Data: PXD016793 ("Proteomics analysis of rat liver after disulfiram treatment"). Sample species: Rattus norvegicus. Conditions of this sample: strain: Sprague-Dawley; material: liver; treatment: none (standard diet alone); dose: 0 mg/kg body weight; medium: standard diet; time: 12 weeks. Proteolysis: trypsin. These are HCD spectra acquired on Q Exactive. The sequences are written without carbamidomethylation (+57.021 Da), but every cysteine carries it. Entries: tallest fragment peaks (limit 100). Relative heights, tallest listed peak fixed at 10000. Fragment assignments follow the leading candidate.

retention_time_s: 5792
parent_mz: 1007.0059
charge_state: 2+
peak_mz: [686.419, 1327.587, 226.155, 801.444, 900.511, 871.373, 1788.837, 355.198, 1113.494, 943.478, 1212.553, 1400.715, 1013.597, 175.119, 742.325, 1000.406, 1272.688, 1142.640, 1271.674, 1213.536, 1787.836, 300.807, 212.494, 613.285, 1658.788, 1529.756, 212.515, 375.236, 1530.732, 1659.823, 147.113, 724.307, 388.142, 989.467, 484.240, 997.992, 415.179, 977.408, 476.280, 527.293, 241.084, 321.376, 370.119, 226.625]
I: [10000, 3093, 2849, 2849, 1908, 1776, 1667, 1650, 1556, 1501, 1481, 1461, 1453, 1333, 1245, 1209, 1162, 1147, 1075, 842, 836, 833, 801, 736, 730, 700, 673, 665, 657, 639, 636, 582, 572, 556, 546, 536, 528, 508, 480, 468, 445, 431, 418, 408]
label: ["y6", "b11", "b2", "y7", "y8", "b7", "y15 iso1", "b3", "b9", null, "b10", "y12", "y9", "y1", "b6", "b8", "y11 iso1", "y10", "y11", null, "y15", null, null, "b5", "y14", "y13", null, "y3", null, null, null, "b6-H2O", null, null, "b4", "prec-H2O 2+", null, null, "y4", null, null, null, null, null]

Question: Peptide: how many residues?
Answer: Number of residues: 17.

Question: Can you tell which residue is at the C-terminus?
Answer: Residue: arginine (R).

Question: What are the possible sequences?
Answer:
1. PKEEEEEELVDPLTTVR (near certain, 99%)